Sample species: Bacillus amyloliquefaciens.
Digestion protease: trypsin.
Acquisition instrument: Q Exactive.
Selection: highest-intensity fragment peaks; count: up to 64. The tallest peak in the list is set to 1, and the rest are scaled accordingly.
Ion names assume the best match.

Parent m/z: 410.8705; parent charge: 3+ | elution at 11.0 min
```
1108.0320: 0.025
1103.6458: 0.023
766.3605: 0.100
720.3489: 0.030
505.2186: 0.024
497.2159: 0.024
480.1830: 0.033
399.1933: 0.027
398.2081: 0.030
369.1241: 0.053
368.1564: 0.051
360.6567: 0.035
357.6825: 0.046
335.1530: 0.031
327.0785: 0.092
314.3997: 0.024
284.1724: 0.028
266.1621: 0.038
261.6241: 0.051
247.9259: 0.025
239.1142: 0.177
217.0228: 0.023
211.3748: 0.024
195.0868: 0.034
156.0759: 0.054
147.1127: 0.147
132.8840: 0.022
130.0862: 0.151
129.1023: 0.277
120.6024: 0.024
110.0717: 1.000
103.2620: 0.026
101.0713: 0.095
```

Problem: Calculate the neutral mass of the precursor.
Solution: Result 1229.590 Da; calc: (m/z − 1.00728) × 3.

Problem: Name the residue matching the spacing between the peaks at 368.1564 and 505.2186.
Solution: With a residue mass of 137.0589, histidine (H) matches the gap of 137.0622.

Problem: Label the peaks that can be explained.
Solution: 147.1127 (y1 +K); 284.1724 (y2 +H); 239.1142 (b2 +HT); 368.1564 (b3 +E); 505.2186 (b4 +H); 360.6567 (b6²⁺ +QS); 129.1023 (y1-H2O); 130.0862 (y1-NH3); 266.1621 (y2-H2O); 101.0713 (Q immonium); 110.0717 (H immonium)

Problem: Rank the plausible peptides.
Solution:
  HTEHQSLNHK (99%)

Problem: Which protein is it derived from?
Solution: Copper-sensing transcriptional repressor CsoR (csoR, A0AAP3YGU2), residues 4 to 13; the same sequence is also encoded elsewhere (other genes: 1).

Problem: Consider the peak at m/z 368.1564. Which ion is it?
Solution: The annotation at m/z 368.1564 is b3, which stands for the first 3 residues (HTE), charge 1+.

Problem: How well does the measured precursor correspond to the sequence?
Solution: The expected m/z is 410.8707, making the error -0.4 ppm.

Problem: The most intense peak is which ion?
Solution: At m/z 110.0717: H immonium, corresponding to the immonium ion of histidine.